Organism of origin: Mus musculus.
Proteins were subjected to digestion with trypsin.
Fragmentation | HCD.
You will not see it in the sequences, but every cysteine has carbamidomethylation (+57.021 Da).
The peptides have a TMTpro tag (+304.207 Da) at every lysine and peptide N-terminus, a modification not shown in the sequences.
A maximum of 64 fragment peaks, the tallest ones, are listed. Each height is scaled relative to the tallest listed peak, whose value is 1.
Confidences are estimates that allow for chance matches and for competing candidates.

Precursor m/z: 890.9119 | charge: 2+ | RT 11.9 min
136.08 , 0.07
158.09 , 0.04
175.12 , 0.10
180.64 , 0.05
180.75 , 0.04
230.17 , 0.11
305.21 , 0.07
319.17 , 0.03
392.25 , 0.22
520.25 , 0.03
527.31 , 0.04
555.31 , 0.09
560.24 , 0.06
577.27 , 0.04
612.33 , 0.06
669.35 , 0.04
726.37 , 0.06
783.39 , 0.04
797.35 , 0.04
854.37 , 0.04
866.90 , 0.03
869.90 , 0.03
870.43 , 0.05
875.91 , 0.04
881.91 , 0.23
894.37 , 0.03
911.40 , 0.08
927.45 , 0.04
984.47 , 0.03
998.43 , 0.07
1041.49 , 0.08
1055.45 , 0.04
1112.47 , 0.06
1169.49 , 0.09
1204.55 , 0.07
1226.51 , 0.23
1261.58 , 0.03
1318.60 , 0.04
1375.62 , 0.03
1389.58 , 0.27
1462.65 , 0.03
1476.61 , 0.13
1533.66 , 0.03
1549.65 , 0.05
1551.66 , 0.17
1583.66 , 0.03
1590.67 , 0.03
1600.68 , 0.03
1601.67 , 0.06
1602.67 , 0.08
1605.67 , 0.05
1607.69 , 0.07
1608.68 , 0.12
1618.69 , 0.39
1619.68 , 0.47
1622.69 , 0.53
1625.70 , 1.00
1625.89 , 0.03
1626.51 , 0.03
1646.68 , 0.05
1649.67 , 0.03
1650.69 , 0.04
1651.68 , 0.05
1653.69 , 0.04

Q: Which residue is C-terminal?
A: Arginine, R.

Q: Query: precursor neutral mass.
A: The expression (m/z − 1.00728) × 2 evaluates to 1779.809 Da.

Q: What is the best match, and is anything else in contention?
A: SYGGGGSGGGYGGGSGSR
Confidence in the match: 99%

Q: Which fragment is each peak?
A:
- Y immonium, 136.08
- y1-NH3, 158.09
- y1, 175.12
- cleaved tag, 305.21
- y3, 319.17
- b1, 392.25
- y6, 520.25
- a2, 527.31
- b2, 555.31
- y7-NH3, 560.24
- y7, 577.27
- b3, 612.33
- b4, 669.35
- b5, 726.37
- b6, 783.39
- y9, 797.35
- y10, 854.37
- b7, 870.43
- parent-H2O(2+), 881.91
- y11-NH3, 894.37
- y11, 911.40
- b8, 927.45
- b9, 984.47
- y12, 998.43
- b10, 1041.49
- y13, 1055.45
- y14, 1112.47
- y15, 1169.49
- b11, 1204.55
- y16, 1226.51
- b12, 1261.58
- b13, 1318.60
- b14, 1375.62
- y17, 1389.58
- b15, 1462.65